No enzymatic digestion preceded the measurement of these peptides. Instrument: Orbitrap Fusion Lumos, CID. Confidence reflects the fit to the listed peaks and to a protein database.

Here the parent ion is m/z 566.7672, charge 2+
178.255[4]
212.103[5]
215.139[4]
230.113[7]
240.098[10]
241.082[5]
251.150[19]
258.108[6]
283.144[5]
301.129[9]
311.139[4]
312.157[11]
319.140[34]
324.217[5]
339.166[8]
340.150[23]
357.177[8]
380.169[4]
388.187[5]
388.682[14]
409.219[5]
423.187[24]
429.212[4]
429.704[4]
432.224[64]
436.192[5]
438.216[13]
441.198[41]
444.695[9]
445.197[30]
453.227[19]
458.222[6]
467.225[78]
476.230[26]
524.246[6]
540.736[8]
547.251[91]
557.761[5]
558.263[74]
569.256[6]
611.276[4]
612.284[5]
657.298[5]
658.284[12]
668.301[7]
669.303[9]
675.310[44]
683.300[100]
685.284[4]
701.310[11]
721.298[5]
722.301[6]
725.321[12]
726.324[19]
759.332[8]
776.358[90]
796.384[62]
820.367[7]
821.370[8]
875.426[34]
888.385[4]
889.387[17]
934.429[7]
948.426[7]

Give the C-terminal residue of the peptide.
Residue: tyrosine (Y).

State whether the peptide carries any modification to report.
No modifications to list.

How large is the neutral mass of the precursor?
A neutral mass of 1131.520 Da follows from (m/z − 1.00728) × 2.

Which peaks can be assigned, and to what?
683.300 → b6-H2O
547.251 → y4
776.358 → y6
467.225 → b8-H2O++
432.224 → y3
796.384 → b7-H2O
675.310 → y5
441.198 → b4-NH3
319.140 → y2
875.426 → y7
476.230 → b8++
340.150 → b3-NH3
251.150 → int(LH)
388.682 → y6++
438.216 → y7++
658.284 → y5-NH3
701.310 → b6
240.098 → b2-H2O
301.129 → y2-H2O
759.332 → y6-NH3
339.166 → b3-H2O
357.177 → b3
230.113 → a2
934.429 → b8-NH3
258.108 → b2
569.256 → b5-NH3
458.222 → b4
657.298 → y5-H2O
241.082 → b2-NH3
557.761 → parent-H2O++
380.169 → y6-NH3++
429.212 → y7-H2O++
429.704 → y7-NH3++

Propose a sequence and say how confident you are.
QEVTQDLHY (confidence 99%)
Likely also present: EIYGGSDSRF/2 at m/z 565.76, with y3 409.219, y4 524.246, y5 611.276, y6 668.301, b7 722.301, y7 725.321, y8 888.385